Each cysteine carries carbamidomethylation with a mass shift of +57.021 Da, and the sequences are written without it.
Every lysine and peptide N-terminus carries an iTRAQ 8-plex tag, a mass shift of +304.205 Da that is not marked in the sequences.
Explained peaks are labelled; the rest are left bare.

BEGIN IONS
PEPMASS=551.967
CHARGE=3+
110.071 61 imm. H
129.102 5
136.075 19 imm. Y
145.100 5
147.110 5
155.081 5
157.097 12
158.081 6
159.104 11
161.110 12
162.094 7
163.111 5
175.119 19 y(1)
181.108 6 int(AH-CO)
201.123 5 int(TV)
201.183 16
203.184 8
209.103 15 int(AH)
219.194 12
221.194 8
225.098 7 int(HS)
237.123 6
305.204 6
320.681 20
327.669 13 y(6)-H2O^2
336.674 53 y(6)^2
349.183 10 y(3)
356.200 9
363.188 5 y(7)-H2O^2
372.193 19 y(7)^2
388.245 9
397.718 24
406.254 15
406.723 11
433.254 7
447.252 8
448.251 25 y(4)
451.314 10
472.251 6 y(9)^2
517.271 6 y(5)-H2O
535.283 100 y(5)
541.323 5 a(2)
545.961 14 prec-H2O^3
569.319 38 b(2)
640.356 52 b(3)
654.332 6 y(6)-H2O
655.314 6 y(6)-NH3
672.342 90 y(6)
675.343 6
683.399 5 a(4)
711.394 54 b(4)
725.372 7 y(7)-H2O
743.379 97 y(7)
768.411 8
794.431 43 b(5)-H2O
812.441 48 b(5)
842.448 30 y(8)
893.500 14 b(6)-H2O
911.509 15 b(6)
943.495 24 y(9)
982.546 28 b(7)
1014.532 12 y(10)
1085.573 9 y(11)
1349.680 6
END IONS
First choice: TYAATVAHSVSSR [firm]
Chemical formula: C64[13C]7H116N21[15N]O23
Theoretical neutral mass: 1652.8789 Da
Bonds covered: 10 of 12
Neutral mass: 1652.879 Da
Order not shown by the fragments: T1-Y2

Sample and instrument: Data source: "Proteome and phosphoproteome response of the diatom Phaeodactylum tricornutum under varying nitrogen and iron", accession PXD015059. Sampled organism(s): Phaeodactylum tricornutum. Conditions of this sample: material: cells; fraction: fraction 1. The instrument in this experiment was LTQ Orbitrap Velos.